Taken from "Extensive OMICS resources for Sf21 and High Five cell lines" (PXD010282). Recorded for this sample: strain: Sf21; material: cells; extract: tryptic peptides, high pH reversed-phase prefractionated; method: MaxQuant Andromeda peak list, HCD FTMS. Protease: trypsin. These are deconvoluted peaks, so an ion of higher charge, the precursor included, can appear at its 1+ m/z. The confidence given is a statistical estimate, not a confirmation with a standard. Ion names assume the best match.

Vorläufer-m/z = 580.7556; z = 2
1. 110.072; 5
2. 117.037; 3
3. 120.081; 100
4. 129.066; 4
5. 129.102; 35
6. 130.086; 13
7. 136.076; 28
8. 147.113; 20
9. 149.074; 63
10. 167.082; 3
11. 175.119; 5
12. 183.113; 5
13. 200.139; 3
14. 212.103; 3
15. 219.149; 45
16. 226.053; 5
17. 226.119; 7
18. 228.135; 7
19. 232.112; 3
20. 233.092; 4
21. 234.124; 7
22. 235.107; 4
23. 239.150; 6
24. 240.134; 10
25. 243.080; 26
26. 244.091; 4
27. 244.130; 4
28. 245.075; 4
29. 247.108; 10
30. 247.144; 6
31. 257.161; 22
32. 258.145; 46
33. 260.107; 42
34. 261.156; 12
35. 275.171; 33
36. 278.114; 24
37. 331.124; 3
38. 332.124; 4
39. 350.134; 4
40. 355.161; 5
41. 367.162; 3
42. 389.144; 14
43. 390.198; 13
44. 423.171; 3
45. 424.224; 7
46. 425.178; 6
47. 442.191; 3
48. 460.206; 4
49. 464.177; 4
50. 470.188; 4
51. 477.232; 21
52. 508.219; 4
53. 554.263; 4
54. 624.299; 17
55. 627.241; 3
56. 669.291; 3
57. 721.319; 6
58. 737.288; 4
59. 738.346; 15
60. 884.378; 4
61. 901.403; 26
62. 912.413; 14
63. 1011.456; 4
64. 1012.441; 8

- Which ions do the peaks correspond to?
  {"120.08": "Imm-F", "129.10": "y1-18", "130.09": "y1-17", "136.08": "Imm-Y", "147.11": "y1", "232.11": "a2", "235.11": "int(FS)", "243.08": "b2-17", "244.09": "int(DQ)", "257.16": "y2-18", "258.15": "y2-17", "260.11": "b2", "275.17": "y2", "278.11": "int(YN)", "331.12": "int(SDQ)", "332.12": "int(FSD-18)", "350.13": "int(FSD)", "390.20": "y3", "423.17": "b3", "460.21": "y4-17", "464.18": "int(NFSD)", "477.23": "y4", "624.30": "y5", "721.32": "y6-17", "738.35": "y6", "884.38": "y7-17", "901.40": "y7", "1011.46": "y8-18", "1012.44": "y8-17"}

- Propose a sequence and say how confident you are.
  MQYNFSDQK - very high, 99%

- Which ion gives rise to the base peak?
  The peak at m/z 120.081 is the ion Imm-F, which here means the immonium ion of phenylalanine.

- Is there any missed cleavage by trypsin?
  The peptide contains none.

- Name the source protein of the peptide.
  Adenylosuccinate lyase (LOC118264822, A0A9R0EGT9, Spodoptera frugiperda), residues 31 to 39; number of other genes with the same peptide: 2.